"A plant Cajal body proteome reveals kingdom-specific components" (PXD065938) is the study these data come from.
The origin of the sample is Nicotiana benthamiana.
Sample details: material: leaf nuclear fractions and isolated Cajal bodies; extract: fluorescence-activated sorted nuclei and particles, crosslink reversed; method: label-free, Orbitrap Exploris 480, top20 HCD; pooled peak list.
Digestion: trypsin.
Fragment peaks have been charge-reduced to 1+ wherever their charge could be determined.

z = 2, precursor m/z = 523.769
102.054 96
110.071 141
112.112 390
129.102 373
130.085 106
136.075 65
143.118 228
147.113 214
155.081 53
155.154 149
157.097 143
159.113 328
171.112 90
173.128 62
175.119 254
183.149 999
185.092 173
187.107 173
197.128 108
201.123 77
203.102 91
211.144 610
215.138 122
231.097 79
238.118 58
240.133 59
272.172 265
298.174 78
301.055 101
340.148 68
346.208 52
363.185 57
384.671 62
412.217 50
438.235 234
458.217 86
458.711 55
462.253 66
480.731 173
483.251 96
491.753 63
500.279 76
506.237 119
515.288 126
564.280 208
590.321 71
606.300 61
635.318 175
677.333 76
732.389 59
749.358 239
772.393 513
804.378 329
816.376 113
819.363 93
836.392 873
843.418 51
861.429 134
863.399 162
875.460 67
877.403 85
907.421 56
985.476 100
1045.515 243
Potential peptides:
1. (+26)-IASNAAM(ox)QAK | 0.85
Backbone bonds with an ion: 7 of 9 | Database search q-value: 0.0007
Matched peaks: 112.112 (a1+); 129.102 (y1-H2O+); 130.085 (y1-NH3+); 147.113 (y1+); 183.149 (a2+); 201.123 (y2-NH3+); 211.144 (b2+); 298.174 (b3+); 346.208 (y3+); 412.217 (b4+); 483.251 (b5+); 500.279 (y5-CH4SO+); 564.280 (y5+); 635.318 (y6+); 749.358 (y7+); 772.393 (y8-CH4SO+); 819.363 (y8-NH3+); 836.392 (y8+); 907.421 (y9+)